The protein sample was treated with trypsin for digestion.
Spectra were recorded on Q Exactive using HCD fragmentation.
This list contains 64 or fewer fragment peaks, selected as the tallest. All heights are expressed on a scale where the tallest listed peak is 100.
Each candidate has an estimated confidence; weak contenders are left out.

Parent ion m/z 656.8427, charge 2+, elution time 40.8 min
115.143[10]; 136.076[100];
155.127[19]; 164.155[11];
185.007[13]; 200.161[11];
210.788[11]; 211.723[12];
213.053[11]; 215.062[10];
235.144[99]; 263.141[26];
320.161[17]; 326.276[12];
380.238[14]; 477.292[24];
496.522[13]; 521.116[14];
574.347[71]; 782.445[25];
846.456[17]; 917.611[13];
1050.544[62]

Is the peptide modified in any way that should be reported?
Yes, the peptide is modified: a heavy SILAC label on K12.

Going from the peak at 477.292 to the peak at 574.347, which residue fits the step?
That is a gap of 97.055, so it matches proline (P) (residue mass 97.053).

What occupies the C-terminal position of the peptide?
That is lysine (K).

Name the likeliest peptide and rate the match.
YVGFGNTPPPQK(+8)
Confidence: 0.99

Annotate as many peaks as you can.
155.127 is y1, 380.238 is y3, 477.292 is y4, 574.347 is y5, 846.456 is y8, 1050.544 is y10, 263.141 is b2, 320.161 is b3, 235.144 is a2, 136.076 is immonium Y

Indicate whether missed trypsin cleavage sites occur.
No, none.

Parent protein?
ADP-ribosylation factor GTPase-activating protein 1 (ARFGAP1, Q8N6T3), residues 183 to 194.

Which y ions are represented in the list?
y1, y3, y4, y5, y8 and y10.